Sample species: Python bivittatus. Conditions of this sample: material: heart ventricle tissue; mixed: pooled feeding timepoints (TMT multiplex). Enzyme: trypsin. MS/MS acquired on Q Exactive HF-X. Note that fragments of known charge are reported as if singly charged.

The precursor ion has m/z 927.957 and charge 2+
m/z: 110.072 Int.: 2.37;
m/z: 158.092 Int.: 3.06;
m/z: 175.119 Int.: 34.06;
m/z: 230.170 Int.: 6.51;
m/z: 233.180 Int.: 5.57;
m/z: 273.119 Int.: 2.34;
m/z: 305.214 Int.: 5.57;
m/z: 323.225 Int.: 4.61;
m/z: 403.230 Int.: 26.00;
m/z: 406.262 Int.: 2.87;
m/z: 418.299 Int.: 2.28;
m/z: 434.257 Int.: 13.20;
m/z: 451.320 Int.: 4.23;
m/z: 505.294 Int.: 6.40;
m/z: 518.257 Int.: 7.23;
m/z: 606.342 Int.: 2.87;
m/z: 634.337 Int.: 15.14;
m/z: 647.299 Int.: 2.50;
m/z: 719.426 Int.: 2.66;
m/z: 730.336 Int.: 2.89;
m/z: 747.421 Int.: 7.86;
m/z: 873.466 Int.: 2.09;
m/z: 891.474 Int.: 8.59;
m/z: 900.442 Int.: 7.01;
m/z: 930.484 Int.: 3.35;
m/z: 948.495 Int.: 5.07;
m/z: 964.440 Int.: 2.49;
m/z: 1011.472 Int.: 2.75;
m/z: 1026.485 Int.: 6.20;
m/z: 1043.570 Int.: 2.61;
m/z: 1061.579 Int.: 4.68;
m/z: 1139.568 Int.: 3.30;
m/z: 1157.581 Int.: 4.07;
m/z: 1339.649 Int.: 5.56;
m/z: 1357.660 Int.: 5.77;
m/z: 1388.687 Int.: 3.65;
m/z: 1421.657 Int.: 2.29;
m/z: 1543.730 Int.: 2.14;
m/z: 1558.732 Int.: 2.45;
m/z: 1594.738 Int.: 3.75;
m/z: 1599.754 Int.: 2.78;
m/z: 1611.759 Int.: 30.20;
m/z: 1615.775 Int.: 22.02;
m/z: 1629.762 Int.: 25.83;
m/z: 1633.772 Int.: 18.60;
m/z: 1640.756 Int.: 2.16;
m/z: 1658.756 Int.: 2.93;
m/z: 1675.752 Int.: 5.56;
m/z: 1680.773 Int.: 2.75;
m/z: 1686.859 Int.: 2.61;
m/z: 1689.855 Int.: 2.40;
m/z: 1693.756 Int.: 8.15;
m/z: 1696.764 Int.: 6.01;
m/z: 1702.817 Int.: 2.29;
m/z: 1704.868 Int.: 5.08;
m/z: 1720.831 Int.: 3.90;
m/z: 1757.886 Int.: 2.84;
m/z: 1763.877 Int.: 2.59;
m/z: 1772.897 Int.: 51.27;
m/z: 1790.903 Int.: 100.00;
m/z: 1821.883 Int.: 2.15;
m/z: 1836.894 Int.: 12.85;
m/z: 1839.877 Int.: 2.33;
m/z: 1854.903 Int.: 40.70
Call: (tmtpro)-EAEIQGLM(diox)EDLDR, fairly confident
PTMs: a TMTpro tag on the N-terminus and dioxidation on M8 | Chemical formula: C70[13C]7H128N18[15N]2O30S | Monoisotopic mass: 1853.9001 Da | Backbone bonds with an ion: 8 of 12 | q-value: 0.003 | Source protein: Protein S100 (S100A6, A0A9F2NIU9) | Location: 50-62 | Species: Python bivittatus
Interpreted peaks: y1-17 158.092, y1 175.119, y2-17 273.119, whole tag 305.214, y3 403.230, a1 406.262, b1 434.257, b2 505.294, y4 518.257, a3 606.342, b3 634.337, y5 647.299, a4 719.426, b4 747.421, y12 1421.657, p 1854.903